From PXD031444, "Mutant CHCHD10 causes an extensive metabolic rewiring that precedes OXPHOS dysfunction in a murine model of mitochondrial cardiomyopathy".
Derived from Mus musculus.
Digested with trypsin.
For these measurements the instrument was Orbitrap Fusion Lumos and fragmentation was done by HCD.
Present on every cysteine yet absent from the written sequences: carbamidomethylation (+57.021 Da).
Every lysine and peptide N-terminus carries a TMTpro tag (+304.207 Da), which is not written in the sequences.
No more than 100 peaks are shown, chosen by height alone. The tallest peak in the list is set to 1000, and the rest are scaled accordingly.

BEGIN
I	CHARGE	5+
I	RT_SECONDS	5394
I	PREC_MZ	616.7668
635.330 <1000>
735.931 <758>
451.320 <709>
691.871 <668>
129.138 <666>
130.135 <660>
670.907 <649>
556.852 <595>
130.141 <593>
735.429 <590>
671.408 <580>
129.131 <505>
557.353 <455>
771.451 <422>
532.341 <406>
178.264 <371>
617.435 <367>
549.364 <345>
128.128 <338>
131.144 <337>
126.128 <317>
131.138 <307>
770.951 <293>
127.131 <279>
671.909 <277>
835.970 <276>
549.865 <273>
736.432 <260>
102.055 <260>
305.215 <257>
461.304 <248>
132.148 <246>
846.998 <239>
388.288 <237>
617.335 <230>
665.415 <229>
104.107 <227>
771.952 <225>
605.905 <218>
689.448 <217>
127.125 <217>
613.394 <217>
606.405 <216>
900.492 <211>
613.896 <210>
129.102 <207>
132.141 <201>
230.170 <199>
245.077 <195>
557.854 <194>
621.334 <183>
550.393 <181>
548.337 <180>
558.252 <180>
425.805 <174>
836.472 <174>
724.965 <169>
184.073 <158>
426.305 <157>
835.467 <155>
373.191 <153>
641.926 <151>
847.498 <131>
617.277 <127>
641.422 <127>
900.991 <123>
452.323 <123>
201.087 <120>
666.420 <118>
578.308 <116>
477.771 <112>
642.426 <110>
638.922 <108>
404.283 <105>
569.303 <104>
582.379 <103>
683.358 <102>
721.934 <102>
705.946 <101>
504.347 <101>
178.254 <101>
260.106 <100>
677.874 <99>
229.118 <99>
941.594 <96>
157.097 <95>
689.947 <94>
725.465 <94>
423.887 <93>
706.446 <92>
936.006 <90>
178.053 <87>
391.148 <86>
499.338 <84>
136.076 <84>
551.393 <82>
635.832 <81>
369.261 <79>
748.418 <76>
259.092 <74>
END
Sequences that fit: {"KIFDIDEAEEAIKDVK": 0.99}
Modifications: only the fixed ones | Theoretical neutral mass: 3078.7959 Da | Share of listed intensity explained: 65% | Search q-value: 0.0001 | Protein: Eukaryotic translation initiation factor 2 subunit 2 (Eif2s2, Q99L45) | Species: Mus musculus | Observed mass: 3078.798 Da
Interpreted peaks:
102.055,imm(E)
126.128,reporter ion
127.125,reporter ion
127.131,reporter ion
128.128,reporter ion
129.131,reporter ion
129.138,reporter ion
130.135,reporter ion
130.141,reporter ion
131.138,reporter ion
131.144,reporter ion
132.141,reporter ion
132.148,reporter ion
305.215,whole tag
369.261,b1++
425.805,b2++
426.305,b2++ isotope
451.320,y1
452.323,y1 isotope
499.338,b3++
548.337,b4-NH3++
549.364,y4++
549.865,y4++ isotope
550.393,y2
551.393,y2 isotope
556.852,b4++
557.353,b4++ isotope
557.854,b4++ 2nd isotope
605.905,y5++
606.405,y5++ isotope
613.394,b5++
613.896,b5++ isotope
617.435,int. AIK
641.422,y6++
641.926,y6++ isotope
642.426,y6++ 2nd isotope
665.415,y3
666.420,y3 isotope
670.907,b6++
671.408,b6++ isotope
671.909,b6++ 2nd isotope
705.946,y7++
706.446,y7++ isotope
735.429,b7++
735.931,b7++ isotope
736.432,b7++ 2nd isotope
770.951,b8++
771.451,b8++ isotope
771.952,b8++ 2nd isotope
835.467,b9++
835.970,b9++ isotope
836.472,b9++ 2nd isotope